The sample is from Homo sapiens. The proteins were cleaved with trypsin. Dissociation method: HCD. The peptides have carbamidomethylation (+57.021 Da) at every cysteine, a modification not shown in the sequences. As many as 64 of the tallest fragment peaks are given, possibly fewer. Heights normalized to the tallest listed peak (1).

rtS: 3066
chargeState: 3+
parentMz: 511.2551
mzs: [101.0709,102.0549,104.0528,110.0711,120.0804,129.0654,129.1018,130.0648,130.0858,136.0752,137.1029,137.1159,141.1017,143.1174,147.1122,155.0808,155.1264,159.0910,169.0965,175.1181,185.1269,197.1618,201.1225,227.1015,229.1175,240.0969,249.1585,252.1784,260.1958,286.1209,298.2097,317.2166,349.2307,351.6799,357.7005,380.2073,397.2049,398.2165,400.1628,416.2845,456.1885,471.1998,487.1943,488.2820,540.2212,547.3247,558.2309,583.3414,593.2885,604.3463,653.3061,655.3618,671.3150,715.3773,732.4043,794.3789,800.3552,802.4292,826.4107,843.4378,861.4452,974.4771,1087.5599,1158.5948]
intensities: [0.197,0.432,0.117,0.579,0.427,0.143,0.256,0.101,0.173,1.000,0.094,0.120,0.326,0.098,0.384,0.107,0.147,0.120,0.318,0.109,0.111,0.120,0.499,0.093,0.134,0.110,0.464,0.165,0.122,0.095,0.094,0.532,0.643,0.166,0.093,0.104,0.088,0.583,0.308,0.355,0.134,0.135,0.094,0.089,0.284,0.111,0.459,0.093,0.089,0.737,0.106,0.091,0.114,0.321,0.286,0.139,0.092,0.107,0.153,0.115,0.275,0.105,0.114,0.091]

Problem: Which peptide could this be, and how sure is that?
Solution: APGMNSLEQGMVGLK
Confidence in the match: 99%

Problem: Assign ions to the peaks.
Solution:
y1: 147.1122
y2: 260.1958
y3: 317.2166
y4: 416.2845
y5: 547.3247
y6: 604.3463
y7: 732.4043
y8: 861.4452
b2: 169.0965
b5: 471.1998
b6: 558.2309
b7: 671.3150
b8: 800.3552
y1-18: 129.1018
y1-17: 130.0858
y7-17: 715.3773
y8-18: 843.4378
b6-18: 540.2212
b7-18: 653.3061
a2: 141.1017
PGM internal: 286.1209
PGMN internal: 400.1628
PGMNS internal: 487.1943
imm(Q): 101.0709
imm(E): 102.0549
imm(M): 104.0528